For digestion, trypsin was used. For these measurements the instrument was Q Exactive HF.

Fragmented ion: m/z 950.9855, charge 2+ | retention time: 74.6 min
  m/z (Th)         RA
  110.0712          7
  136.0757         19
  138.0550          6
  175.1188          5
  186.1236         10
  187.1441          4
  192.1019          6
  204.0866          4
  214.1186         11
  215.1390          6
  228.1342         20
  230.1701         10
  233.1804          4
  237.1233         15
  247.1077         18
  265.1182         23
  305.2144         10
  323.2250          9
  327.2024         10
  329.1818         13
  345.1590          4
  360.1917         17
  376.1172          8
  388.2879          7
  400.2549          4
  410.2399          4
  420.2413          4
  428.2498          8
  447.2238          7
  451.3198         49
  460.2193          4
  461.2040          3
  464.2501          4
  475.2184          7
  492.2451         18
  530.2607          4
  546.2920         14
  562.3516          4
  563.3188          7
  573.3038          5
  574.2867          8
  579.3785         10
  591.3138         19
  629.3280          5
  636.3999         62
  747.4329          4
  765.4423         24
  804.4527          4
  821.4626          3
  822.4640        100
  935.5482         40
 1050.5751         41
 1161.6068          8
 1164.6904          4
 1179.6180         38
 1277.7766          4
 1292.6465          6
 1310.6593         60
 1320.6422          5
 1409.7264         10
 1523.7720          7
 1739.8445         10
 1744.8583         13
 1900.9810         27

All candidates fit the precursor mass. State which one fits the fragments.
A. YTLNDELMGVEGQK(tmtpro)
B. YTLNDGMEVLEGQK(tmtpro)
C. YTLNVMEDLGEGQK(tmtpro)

YTLNVMEDLGEGQK(tmtpro), candidate C. b and y ions that find a matching peak: 8 for A, 8 for B and 14 for C.

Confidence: confident
Fragment ions: 451.3198 (y1), 579.3785 (y2), 636.3999 (y3), 765.4423 (y4), 822.4640 (y5), 935.5482 (y6), 1050.5751 (y7), 1179.6180 (y8), 1310.6593 (y9), 1409.7264 (y10), 1523.7720 (y11), 265.1182 (b2), 492.2451 (b4), 591.3138 (b5), 562.3516 (y2-NH3), 747.4329 (y4-H2O), 804.4527 (y5-H2O), 1161.6068 (y8-H2O), 1292.6465 (y9-H2O), 247.1077 (b2-H2O), 360.1917 (b3-H2O), 475.2184 (b4-NH3), 573.3038 (b5-H2O), 574.2867 (b5-NH3), 237.1233 (a2), 464.2501 (a4), 563.3188 (a5), 186.1236 (int. NV-CO), 187.1441 (int. TL-CO), 214.1186 (int. NV), 215.1390 (int. TL), 228.1342 (int. LN), 327.2024 (int. LNV), 329.1818 (int. TLN), 345.1590 (int. NVM), 376.1172 (int. MED), 428.2498 (int. TLNV), 136.0757 (immonium Y), 305.2144 (tag ion)